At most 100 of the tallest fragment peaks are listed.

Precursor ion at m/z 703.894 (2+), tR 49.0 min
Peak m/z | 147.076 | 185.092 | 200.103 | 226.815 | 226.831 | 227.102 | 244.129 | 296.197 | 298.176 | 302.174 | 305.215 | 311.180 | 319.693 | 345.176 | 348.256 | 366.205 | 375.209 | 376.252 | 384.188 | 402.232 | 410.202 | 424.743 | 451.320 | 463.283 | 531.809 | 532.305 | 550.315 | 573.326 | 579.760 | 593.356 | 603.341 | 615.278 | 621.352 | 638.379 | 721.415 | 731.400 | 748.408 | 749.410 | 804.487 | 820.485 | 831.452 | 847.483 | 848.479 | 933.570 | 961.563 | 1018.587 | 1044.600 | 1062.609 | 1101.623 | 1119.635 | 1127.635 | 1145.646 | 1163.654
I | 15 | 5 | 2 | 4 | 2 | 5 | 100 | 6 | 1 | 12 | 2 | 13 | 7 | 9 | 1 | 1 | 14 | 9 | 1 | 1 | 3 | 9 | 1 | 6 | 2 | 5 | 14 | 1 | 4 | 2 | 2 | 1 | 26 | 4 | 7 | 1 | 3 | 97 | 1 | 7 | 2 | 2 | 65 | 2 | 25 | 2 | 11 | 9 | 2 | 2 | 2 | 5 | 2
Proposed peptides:
  (tmtpro)-ASSAQVITTPQ, 0.99
Explained intensity: 80%
Backbone bonds with an ion: 10 of 10
Protein: Dipeptidyl anminopeptidase (Bd2519, Q6MK90)
Protein positions: 649-659
Labelled peaks: 147.076 -> y(1), 244.129 -> y(2), 345.176 -> y(3), 376.252 -> b(1), 463.283 -> b(2), 550.315 -> b(3), 621.352 -> b(4), 749.410 -> b(5), 848.479 -> b(6), 961.563 -> b(7), 1062.609 -> b(8), 1163.654 -> b(9), 227.102 -> y(2)-NH3, 532.305 -> b(3)-H2O, 603.341 -> b(4)-H2O, 731.400 -> b(5)-H2O, 831.452 -> b(6)-NH3, 1044.600 -> b(8)-H2O, 1145.646 -> b(9)-H2O, 348.256 -> a(1), 593.356 -> a(4), 721.415 -> a(5), 820.485 -> a(6), 933.570 -> a(7), 200.103 -> internal AQ, 305.215 -> whole tag

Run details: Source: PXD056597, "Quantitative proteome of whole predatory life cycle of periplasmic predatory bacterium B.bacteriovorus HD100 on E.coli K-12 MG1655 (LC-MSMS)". The sample is from Bdellovibrio bacteriovorus HD100. Sample conditions: strain: HD100 and K-12 MG1655; material: cell pellet; genotype: wild type; medium: Ca/HEPES buffer. Proteins were cut into peptides with trypsin. Spectra from Orbitrap Fusion Lumos.